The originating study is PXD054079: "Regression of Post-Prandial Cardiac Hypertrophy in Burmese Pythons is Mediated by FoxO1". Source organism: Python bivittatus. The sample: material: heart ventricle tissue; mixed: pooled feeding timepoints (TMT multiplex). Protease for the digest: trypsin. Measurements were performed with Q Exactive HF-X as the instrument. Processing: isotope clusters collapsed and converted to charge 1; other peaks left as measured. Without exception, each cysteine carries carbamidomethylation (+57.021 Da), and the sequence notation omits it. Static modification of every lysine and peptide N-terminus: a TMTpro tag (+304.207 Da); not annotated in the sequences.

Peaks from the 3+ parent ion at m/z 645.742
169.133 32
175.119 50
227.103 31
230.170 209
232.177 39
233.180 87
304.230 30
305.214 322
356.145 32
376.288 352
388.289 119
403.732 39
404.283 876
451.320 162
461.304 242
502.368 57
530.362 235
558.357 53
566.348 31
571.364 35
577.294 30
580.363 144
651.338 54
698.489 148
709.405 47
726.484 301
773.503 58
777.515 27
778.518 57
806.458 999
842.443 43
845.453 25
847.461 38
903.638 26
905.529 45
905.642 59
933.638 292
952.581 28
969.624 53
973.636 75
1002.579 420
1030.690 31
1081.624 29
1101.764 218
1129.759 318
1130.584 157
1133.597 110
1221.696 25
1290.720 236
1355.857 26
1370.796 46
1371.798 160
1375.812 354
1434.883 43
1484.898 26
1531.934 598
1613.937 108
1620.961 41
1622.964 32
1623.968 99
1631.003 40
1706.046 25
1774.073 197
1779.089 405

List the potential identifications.
VPKPVPEEK - 99%

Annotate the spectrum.
451.320 [y1+ +K] | 580.363 [y2+ +E] | 709.405 [y3+ +E] | 806.458 [y4+ +P] | 403.732 [y4++] | 905.529 [y5+ +V] | 1002.579 [y6+ +P] | 1434.883 [y7+ +K] | 1531.934 [y8+ +P] | 404.283 [b1+ +V] | 933.638 [b3+ +PK] | 1030.690 [b4+ +P] | 1129.759 [b5+ +V] | 1355.857 [b7+ +PE] | 1484.898 [b8+ +E] | 376.288 [a1+] | 905.642 [a3+] | 1101.764 [a5+] | 227.103 [PE internal] | 356.145 [PEE internal] | 502.368 [PK-CO internal] | 530.362 [PK internal] | 726.484 [PKPV internal] | 952.581 [PKPVPE internal] | 305.214 [cleaved tag]

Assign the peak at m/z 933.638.
The identity of the m/z 933.638 peak is b3+: the first 3 residues (VPK), charge 1+.

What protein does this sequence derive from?
Titin (TTN, A0A9F5I8Y1), residues 8978 to 8986.